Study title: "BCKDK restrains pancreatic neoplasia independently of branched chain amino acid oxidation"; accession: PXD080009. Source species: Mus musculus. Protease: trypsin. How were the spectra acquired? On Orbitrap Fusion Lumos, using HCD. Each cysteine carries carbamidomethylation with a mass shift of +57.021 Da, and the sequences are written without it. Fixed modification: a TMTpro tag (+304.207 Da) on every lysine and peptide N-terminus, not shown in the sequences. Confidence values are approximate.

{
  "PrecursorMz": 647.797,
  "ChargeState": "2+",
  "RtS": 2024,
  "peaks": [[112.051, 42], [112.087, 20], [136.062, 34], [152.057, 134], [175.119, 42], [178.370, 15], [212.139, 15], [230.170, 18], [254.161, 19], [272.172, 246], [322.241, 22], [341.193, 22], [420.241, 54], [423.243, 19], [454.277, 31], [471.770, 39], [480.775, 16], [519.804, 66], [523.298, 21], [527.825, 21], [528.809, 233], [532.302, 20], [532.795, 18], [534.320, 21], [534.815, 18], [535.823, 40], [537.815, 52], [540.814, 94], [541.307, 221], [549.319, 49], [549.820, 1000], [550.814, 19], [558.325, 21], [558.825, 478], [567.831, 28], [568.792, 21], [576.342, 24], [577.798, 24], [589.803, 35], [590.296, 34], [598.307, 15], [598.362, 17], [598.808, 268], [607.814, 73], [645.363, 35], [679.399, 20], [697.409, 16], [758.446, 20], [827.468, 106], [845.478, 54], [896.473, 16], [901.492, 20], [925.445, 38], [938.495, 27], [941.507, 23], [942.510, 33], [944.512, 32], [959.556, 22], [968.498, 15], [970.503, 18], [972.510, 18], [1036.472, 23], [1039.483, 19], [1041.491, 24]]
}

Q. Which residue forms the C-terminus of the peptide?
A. Arginine [R].

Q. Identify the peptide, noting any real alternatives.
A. {"DRS[+79.9663]LS[+79.9663]PR": "near certain"}

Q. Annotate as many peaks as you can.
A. prec-H3PO4++ (598.808), y2 (272.172), b1 (420.241), y1 (175.119), b5-H3PO4 (925.445), b3-H3PO4 (645.363), y4-H3PO4 (454.277), b2 (576.342), y3-H3PO4 (341.193), b2-H2O (558.325), b4-H3PO4 (758.446), imm R-NH3 (112.087), y2-H2O (254.161)

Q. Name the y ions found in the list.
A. y1 and y2.

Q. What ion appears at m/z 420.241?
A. m/z 420.241 is labelled b1, which refers to the first residue (D), charge 1+.

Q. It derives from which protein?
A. Membrane-associated guanylate kinase, WW and PDZ domain-containing protein 3 (Magi3, Q9EQJ9), residues 1253 to 1259.

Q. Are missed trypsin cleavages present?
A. 1 missed, following R2.